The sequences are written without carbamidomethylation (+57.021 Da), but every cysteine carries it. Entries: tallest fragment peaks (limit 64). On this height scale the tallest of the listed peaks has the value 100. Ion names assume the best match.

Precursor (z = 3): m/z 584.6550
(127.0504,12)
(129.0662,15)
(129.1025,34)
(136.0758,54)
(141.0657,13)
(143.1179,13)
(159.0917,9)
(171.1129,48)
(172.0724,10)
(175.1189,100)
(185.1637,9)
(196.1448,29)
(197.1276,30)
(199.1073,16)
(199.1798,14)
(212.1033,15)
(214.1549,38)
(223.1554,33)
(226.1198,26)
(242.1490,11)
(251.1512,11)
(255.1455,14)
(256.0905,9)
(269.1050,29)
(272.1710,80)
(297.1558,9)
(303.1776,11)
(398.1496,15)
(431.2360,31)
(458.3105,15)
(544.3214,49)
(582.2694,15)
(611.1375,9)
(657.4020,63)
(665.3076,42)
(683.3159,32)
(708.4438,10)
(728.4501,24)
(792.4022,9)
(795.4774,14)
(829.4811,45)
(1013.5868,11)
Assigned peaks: y1 175.12, y4 458.31, y6 708.44, y7 795.48, y9 1013.59, b2 242.15, b8-H2O 792.40, a2 214.15
Top candidate: QLGNTPQAFSHLALVR - fairly high
Mods: none | Explained intensity: 19% | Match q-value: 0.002 | Neutral mass: 1750.943 Da | Order not fixed by the main ion series: Q1-L2, G3-Q7, A8-F9, H11-L12, A13-V15

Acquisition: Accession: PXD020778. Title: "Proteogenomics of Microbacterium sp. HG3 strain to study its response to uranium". Organism: Microbacterium sp. Sample details: strain: HG3. Enzymatic digestion was performed using trypsin. These spectra were measured on Q Exactive HF.